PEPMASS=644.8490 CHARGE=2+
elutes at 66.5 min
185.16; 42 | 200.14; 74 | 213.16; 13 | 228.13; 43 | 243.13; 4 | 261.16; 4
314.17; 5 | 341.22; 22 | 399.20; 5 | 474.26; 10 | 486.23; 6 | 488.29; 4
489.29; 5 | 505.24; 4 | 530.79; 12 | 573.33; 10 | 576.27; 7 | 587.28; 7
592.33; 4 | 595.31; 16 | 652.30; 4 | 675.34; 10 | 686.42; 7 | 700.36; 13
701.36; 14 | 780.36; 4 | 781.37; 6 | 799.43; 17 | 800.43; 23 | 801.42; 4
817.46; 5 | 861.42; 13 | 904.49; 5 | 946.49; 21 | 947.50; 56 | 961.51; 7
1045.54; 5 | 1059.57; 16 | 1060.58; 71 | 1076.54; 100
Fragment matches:
| m/z | ion |
|---|---|
| 185.16 | a2 |
| 213.16 | b2 |
| 474.26 | y4 |
| 573.33 | y5 |
| 595.31 | y11²⁺ |
| 686.42 | y6 |
| 800.43 | y7-NH3 |
| 817.46 | y7 |
| 904.49 | y8 |
| 961.51 | y9 |
| 1076.54 | y10 |
Call: VIDGSMIVGLER (0.99)
Chemical formula: C55H97N15O18S; Theoretical neutral mass: 1287.6857 Da; Residues whose order the peaks leave open: G9-R12
Likely co-fragmented peptide: NILFVLTSHDK, charge 2, m/z 643.86; its peaks: b2 228.13, b3 341.22, y3 399.20, y4 486.23, b4 488.29, y5 587.28, y6 700.36, y7 799.43, y8 946.49, y9 1059.57

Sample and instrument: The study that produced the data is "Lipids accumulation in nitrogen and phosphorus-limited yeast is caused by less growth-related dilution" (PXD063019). Species listed for the study: Yarrowia lipolytica and Rhodotorula toruloides. The enzyme used for digestion was trypsin. Dissociation method: HCD.